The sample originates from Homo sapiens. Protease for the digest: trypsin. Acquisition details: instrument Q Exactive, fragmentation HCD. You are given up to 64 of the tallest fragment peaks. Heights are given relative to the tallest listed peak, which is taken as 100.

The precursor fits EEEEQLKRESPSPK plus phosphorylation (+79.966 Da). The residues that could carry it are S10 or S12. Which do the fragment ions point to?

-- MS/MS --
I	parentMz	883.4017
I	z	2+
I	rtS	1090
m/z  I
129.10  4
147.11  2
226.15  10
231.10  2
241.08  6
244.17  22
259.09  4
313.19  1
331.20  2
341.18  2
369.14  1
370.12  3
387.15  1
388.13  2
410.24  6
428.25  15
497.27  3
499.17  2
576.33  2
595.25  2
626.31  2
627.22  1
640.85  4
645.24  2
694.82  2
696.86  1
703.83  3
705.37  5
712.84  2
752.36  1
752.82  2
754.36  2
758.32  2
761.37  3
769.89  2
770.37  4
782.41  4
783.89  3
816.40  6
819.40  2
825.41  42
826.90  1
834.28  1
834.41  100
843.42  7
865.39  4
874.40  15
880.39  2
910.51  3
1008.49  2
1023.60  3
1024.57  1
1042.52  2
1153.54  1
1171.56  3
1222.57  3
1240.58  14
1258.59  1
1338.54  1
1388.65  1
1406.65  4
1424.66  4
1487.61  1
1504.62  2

y(3)+ at 331.20, y(4)+ at 428.25 and b(10)+ at 1338.54 can be explained by S10 but not by S12. Modified at S10: EEEEQLKRES(+79.97)PSPK.

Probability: 95%
Assignments: [(129.10, "y(1)-H2O+"), (147.11, "y(1)+"), (226.15, "y(2)-H2O+"), (231.10, "a(2)+"), (241.08, "b(2)-H2O+"), (244.17, "y(2)+"), (259.09, "b(2)+"), (313.19, "y(3)-H2O+"), (331.20, "y(3)+"), (369.14, "int(EEQ-H2O)"), (370.12, "b(3)-H2O+"), (387.15, "int(EEQ)"), (388.13, "b(3)+"), (410.24, "y(4)-H2O+"), (428.25, "y(4)+"), (497.27, "y(5)-H3PO4+"), (499.17, "b(4)-H2O+"), (576.33, "y(10)-H3PO4++"), (595.25, "y(5)+"), (626.31, "y(6)-H3PO4+"), (627.22, "b(5)-H2O+"), (640.85, "y(11)-H3PO4++"), (645.24, "b(5)+"), (705.37, "y(12)-H3PO4++"), (712.84, "b(12)-H3PO4++"), (752.82, "b(12)-H2O++"), (754.36, "y(12)++"), (758.32, "b(6)+"), (761.37, "b(13)-H3PO4++"), (769.89, "y(13)-H3PO4++"), (782.41, "y(7)-H3PO4+"), (834.41, "precursor-H3PO4++"), (874.40, "precursor-H2O++"), (880.39, "y(7)+"), (910.51, "y(8)-H3PO4+"), (1008.49, "y(8)+"), (1023.60, "y(9)-H3PO4+"), (1042.52, "b(8)+"), (1153.54, "b(9)-H2O+"), (1171.56, "b(9)+"), (1240.58, "b(10)-H3PO4+"), (1338.54, "b(10)+"), (1424.66, "b(12)-H3PO4+"), (1504.62, "b(12)-H2O+")]